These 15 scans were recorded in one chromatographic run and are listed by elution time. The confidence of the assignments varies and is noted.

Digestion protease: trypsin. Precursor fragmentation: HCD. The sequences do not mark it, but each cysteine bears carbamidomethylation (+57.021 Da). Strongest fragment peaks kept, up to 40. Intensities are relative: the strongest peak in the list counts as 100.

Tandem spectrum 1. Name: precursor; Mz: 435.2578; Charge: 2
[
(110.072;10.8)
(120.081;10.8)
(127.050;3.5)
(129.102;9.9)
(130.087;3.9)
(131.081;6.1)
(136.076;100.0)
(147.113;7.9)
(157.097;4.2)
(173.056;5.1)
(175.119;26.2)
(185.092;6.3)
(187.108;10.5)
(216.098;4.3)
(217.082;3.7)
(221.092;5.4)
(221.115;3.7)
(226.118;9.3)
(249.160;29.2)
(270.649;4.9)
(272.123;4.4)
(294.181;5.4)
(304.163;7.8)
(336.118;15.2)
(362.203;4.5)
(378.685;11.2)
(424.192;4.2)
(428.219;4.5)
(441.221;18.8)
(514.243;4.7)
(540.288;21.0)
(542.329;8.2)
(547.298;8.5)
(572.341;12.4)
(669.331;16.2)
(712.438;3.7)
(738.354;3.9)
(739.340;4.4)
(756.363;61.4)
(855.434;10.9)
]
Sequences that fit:
* SPIPITNK (prob. 90%)
Formula: C39H68N10O12; Theoretical neutral mass: 868.5018 Da; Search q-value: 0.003; Neutral mass: 868.501 Da
Annotation: 147.11 y1+, 362.20 y3+, 572.34 y5+, 185.09 b2+, 129.10 y1-H2O+, 130.09 y1-NH3+, 157.10 a2+

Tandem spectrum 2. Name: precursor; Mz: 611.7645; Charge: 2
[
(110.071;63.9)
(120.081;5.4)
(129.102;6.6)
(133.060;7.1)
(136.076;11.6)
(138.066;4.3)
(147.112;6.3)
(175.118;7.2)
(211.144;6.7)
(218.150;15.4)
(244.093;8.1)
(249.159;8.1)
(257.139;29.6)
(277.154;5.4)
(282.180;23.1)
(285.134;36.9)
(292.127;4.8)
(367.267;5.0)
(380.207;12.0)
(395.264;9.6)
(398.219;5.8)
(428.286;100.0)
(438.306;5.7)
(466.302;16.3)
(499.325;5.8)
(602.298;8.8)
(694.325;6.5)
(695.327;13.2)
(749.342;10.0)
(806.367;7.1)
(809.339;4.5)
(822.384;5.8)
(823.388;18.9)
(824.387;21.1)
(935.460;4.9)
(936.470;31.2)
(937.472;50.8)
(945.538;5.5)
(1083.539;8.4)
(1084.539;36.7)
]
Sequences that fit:
* DQETPNEDFK (prob. 90%)
Formula: C51H75N13O22; Theoretical neutral mass: 1221.5150 Da; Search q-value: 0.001; Neutral mass: 1221.514 Da
Annotation: 147.11 y1+, 749.34 y6+, 244.09 b2+, 129.10 y1-H2O+, 277.15 y2-NH3+, 120.08 imm F

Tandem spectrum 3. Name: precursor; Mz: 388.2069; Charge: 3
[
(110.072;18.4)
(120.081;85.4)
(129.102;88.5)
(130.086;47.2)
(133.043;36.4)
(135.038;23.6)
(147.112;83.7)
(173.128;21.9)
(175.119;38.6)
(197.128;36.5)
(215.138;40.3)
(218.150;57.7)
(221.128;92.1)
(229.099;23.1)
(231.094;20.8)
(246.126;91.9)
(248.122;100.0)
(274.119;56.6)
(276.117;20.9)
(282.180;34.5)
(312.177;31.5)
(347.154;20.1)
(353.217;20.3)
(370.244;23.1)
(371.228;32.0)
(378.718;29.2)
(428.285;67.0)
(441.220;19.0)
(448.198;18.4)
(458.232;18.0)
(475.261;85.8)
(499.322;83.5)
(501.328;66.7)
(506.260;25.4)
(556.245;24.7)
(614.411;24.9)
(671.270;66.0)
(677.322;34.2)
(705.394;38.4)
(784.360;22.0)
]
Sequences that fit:
* VDKDPNFSIK (prob. 60%)
Neutral mass: 1161.599 Da
Annotation: 147.11 y1+, 705.39 y6+, 458.23 b4+, 129.10 y1-H2O+, 130.09 y1-NH3+, 120.08 imm F

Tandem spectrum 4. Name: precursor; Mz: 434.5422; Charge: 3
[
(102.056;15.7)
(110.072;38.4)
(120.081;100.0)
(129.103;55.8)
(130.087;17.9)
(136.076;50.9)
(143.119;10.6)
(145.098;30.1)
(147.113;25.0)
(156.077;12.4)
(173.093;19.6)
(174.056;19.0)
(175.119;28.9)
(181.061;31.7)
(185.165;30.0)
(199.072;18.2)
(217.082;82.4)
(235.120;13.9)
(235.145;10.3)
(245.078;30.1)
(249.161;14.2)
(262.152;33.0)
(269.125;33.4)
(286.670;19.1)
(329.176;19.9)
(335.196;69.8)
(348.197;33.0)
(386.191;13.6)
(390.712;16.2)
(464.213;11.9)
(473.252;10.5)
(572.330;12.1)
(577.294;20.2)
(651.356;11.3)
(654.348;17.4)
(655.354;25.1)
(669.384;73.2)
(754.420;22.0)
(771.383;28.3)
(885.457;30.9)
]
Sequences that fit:
* DETASEPHFLR (prob. 99%)
Formula: C56H84N16O20; Theoretical neutral mass: 1300.6048 Da; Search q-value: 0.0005; Neutral mass: 1300.605 Da
Annotation: 175.12 y1+, 572.33 y4+, 286.67 y4++, 669.38 y5+, 335.20 y5++, 885.46 y7+, 245.08 b2+, 390.71 y6-H2O++, 217.08 a2+, 145.10 int TA-CO, 173.09 int TA, 235.12 int PH, 102.06 imm E, 110.07 imm H, 120.08 imm F

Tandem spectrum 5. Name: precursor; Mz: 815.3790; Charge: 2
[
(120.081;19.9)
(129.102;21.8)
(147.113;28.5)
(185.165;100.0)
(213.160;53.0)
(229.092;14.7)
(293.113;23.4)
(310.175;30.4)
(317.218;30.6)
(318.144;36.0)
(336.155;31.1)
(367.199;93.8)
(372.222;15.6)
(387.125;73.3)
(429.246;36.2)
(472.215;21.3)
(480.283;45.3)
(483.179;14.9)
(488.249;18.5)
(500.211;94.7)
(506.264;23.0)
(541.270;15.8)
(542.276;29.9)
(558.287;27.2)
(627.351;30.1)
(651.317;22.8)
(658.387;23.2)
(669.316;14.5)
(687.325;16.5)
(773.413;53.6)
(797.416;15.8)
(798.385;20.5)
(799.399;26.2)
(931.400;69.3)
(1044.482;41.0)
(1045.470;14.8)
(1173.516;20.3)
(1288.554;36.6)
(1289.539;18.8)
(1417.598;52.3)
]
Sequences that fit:
* LVEDEIDEEEGPQK (prob. 99%)
Formula: C68H108N16O30; Theoretical neutral mass: 1628.7417 Da; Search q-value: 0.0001; Neutral mass: 1628.743 Da
Annotation: 147.11 y1+, 372.22 y3+, 429.25 y4+, 558.29 y5+, 687.33 y6+, 931.40 y8+, 1044.48 y9+, 1173.52 y10+, 1288.55 y11+, 1417.60 y12+, 213.16 b2+, 129.10 y1-H2O+, 669.32 y6-H2O+, 185.17 a2+

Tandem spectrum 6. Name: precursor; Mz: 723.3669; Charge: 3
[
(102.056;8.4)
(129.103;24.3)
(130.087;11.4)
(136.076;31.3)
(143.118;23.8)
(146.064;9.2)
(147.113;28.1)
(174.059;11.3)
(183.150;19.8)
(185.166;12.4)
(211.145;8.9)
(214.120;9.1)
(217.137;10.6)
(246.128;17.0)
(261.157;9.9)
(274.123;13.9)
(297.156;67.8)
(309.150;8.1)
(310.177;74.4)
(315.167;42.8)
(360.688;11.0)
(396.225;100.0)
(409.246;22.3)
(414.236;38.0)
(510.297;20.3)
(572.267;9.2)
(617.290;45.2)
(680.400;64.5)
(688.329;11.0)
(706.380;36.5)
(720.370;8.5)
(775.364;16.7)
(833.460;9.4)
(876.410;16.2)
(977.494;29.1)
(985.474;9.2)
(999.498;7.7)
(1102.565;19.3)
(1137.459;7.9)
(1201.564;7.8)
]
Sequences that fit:
* GIPITAEHAISTTTSAPSGDNK (prob. 90%)
Formula: C91H150N26O35; Theoretical neutral mass: 2167.0757 Da; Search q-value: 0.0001; Neutral mass: 2167.079 Da
Annotation: 147.11 y1+, 261.16 y2+, 617.29 y6+, 309.15 y6++, 688.33 y7+, 775.36 y8+, 876.41 y9+, 999.50 y20++, 129.10 y1-H2O+, 130.09 y1-NH3+, 143.12 a2+, 102.06 imm E

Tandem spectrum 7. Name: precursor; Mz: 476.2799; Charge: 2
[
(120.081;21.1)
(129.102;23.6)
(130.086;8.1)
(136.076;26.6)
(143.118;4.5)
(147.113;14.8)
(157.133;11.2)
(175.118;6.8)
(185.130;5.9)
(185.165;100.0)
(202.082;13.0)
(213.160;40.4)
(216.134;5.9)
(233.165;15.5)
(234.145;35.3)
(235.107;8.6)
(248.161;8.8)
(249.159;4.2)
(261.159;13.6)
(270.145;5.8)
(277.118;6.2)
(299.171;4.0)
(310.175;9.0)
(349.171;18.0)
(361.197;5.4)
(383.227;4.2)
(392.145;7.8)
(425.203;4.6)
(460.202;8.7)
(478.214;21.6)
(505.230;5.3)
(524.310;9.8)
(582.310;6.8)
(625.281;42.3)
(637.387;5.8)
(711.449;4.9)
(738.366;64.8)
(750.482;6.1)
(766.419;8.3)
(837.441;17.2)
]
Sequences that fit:
* SNLLYLTK (prob. 90%)
Formula: C44H74N10O13; Theoretical neutral mass: 950.5437 Da; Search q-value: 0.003; Neutral mass: 950.545 Da
Annotation: 147.11 y1+, 248.16 y2+, 524.31 y4+, 637.39 y5+, 750.48 y6+, 202.08 b2+, 129.10 y1-H2O+, 130.09 y1-NH3+, 136.08 imm Y
Likely co-fragmented peptide: LVIFEDSK (2+, m/z 475.76): 213.16 b2+, 234.15 y2+, 349.17 y3+, 478.21 y4+, 625.28 y5+, 738.37 y6+, 837.44 y7+

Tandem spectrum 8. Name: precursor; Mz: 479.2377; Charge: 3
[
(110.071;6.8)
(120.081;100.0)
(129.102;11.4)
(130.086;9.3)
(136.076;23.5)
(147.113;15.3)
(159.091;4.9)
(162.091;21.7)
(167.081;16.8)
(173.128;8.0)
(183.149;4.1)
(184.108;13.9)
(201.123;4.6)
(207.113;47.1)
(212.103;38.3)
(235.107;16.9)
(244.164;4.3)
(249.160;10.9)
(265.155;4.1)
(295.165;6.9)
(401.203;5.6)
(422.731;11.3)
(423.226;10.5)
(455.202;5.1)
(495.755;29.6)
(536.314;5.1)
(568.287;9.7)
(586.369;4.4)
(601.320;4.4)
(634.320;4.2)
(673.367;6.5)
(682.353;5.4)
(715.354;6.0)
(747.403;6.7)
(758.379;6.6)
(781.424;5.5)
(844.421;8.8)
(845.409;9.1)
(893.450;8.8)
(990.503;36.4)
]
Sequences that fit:
* FSPNPGYHLFEK (prob. 99%)
Formula: C69H94N16O18; Theoretical neutral mass: 1434.6932 Da; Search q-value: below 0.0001; Neutral mass: 1434.691 Da
Annotation: 147.11 y1+, 423.23 y3+, 673.37 y5+, 893.45 y7+, 990.50 y8+, 495.76 y8++, 401.20 y10+++, 235.11 b2+, 129.10 y1-H2O+, 130.09 y1-NH3+, 207.11 a2+, 184.11 int PN-CO, 212.10 int PN, 455.20 int PGYH, 568.29 int PGYHL, 715.35 int PGYHLF, 110.07 imm H, 120.08 imm F, 136.08 imm Y

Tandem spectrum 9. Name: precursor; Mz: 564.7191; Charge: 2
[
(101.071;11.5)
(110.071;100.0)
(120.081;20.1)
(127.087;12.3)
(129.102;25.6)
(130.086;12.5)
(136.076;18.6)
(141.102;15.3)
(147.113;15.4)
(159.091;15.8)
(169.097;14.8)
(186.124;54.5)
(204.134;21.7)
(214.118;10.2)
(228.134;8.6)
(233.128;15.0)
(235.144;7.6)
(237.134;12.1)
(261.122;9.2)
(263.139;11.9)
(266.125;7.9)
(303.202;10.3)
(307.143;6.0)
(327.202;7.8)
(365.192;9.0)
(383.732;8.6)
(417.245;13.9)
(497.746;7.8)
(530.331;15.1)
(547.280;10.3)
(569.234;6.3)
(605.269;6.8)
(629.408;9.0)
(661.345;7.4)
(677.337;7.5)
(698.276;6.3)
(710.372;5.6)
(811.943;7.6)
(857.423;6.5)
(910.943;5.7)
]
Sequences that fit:
* EDWEDFCK (prob. 90%)
Formula: C49H65N11O18S; Theoretical neutral mass: 1127.4230 Da; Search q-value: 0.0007; Neutral mass: 1127.424 Da
Annotation: 147.11 y1+, 307.14 y2+, 569.23 y4+, 698.28 y5+, 129.10 y1-H2O+, 130.09 y1-NH3+, 120.08 imm F, 159.09 imm W

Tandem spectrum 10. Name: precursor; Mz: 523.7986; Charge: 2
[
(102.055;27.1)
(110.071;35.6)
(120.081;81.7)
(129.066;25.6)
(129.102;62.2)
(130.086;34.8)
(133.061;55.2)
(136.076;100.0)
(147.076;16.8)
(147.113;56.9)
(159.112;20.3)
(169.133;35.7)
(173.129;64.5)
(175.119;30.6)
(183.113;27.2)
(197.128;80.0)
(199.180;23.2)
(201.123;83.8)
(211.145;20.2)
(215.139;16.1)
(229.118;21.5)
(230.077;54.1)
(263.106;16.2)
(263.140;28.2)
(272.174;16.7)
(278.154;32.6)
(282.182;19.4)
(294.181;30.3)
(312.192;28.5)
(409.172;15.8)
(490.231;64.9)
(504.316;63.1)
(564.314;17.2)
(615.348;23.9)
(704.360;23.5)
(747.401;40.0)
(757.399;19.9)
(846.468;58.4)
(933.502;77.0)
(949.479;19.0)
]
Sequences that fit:
* ISVDQPIFK (prob. 99%)
Formula: C49H79N11O14; Theoretical neutral mass: 1045.5808 Da; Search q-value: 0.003; Neutral mass: 1045.583 Da
Annotation: 147.11 y1+, 294.18 y2+, 504.32 y4+, 747.40 y6+, 846.47 y7+, 933.50 y8+, 201.12 b2+, 129.10 y1-H2O+, 130.09 y1-NH3+, 615.35 y5-NH3+, 183.11 b2-H2O+, 282.18 b3-H2O+, 173.13 a2+, 211.15 int PI, 120.08 imm F

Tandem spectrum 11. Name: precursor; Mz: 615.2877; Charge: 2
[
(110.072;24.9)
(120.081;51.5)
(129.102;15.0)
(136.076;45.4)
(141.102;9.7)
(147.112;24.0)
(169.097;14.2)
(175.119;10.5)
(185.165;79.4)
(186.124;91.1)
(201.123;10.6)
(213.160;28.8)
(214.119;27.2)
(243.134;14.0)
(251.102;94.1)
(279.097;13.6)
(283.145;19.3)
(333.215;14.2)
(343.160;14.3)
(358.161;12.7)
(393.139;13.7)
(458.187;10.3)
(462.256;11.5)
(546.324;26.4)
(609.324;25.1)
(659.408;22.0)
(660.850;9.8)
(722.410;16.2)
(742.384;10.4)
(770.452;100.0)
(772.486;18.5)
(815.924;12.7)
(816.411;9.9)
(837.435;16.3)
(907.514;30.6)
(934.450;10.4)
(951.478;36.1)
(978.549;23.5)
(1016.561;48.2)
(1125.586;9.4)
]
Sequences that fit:
* DYNDLFESVK (prob. 99%)
Formula: C55H80N12O20; Theoretical neutral mass: 1228.5612 Da; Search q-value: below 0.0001; Neutral mass: 1228.561 Da
Annotation: 147.11 y1+, 333.22 y3+, 462.26 y4+, 609.32 y5+, 722.41 y6+, 837.44 y7+, 951.48 y8+, 279.10 b2+, 393.14 b3+, 129.10 y1-H2O+, 934.45 y8-NH3+, 251.10 a2+, 343.16 int NDL, 120.08 imm F, 136.08 imm Y

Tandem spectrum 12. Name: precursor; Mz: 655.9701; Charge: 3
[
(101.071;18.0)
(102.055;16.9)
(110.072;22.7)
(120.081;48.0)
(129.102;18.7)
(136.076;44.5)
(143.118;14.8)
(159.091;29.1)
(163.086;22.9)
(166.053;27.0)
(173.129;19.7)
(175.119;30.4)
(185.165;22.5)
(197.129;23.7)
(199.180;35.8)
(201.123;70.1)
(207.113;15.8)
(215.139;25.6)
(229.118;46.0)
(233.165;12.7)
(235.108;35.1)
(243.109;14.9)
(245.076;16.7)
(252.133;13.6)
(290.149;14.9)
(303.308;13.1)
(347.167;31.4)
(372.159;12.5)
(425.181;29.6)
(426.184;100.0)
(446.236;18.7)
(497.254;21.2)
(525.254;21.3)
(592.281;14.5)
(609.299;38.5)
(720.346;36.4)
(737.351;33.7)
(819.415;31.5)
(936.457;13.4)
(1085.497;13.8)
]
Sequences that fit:
* DLIDEAQSNGWQYVGDR (prob. 90%)
Formula: C84H124N24O31; Theoretical neutral mass: 1964.8864 Da; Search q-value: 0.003; Neutral mass: 1964.888 Da
Annotation: 175.12 y1+, 290.15 y2+, 347.17 y3+, 446.24 y4+, 609.30 y5+, 737.35 y6+, 229.12 b2+, 201.12 a2+, 101.07 imm Q, 102.06 imm E, 136.08 imm Y, 159.09 imm W

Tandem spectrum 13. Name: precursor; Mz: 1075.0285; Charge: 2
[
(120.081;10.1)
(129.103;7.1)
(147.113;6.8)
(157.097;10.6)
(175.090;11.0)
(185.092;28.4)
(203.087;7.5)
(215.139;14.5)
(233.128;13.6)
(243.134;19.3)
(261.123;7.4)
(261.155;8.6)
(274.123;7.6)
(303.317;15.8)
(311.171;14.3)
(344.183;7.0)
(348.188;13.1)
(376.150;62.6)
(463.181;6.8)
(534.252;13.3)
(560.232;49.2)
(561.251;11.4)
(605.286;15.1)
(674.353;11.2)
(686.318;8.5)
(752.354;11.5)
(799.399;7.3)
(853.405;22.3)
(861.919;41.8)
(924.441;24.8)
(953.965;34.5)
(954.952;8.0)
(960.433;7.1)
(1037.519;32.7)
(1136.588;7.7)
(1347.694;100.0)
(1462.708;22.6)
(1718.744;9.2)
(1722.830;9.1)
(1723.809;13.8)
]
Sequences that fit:
* LEPSPYDPNVLATFAADSNK (prob. 99%)
Formula: C96H145N23O33; Theoretical neutral mass: 2148.0375 Da; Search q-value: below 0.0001; Neutral mass: 2148.042 Da
Annotation: 147.11 y1+, 261.16 y2+, 348.19 y3+, 534.25 y5+, 605.29 y6+, 752.35 y7+, 853.41 y8+, 924.44 y9+, 1037.52 y10+, 1136.59 y11+, 1347.69 y13+, 674.35 y13++, 1462.71 y14+, 1722.83 y16+, 861.92 y16++, 953.97 y18++, 243.13 b2+, 129.10 y1-H2O+, 215.14 a2+, 157.10 int PS-CO, 185.09 int PS, 233.13 int PY-CO, 261.12 int PY, 311.17 int PNV, 376.15 int PYD, 463.18 int SPYD, 560.23 int PSPYD, 686.32 int PYDPNV, 120.08 imm F

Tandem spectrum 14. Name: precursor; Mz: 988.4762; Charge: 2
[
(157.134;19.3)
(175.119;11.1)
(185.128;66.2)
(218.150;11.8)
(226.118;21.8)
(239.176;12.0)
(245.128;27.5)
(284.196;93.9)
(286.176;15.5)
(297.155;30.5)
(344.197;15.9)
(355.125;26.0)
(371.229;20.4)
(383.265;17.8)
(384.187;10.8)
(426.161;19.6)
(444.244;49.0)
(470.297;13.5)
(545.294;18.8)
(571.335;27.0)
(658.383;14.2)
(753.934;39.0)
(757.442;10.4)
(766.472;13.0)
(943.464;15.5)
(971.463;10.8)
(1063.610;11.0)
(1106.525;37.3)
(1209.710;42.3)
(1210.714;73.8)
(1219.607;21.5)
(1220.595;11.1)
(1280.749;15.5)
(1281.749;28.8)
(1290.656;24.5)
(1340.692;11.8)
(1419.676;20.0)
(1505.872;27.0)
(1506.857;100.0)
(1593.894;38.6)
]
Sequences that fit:
* EQDALEALYENEPWIR (prob. 90%)
Formula: C88H130N22O30; Theoretical neutral mass: 1974.9323 Da; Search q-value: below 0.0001; Neutral mass: 1974.938 Da
Annotation: 175.12 y1+, 571.34 y4+, 943.46 y7+, 1106.53 y8+, 1219.61 y9+, 1290.66 y10+, 1419.68 y11+, 355.13 b3-H2O+, 426.16 b4-H2O+

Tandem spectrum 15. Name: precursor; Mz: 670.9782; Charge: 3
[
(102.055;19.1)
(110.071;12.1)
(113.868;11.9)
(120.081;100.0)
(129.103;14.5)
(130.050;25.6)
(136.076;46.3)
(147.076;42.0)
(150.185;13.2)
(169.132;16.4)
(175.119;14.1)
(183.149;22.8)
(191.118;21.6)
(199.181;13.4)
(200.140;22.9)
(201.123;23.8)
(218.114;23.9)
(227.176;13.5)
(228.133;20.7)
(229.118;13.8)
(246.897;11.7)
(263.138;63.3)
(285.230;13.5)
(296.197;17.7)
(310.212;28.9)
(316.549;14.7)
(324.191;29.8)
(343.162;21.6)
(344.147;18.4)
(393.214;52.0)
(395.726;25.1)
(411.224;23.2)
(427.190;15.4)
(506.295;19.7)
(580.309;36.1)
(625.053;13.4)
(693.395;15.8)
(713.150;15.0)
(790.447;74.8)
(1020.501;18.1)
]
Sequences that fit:
* EEDVELFEDDPIEYIR (prob. 90%)
Formula: C89H131N19O34; Theoretical neutral mass: 2009.9106 Da; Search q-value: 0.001; Neutral mass: 2009.913 Da
Annotation: 175.12 y1+, 580.31 y4+, 693.40 y5+, 790.45 y6+, 395.73 y6++, 1020.50 y8+, 102.06 a1+, 344.15 int EDV, 120.08 imm F, 136.08 imm Y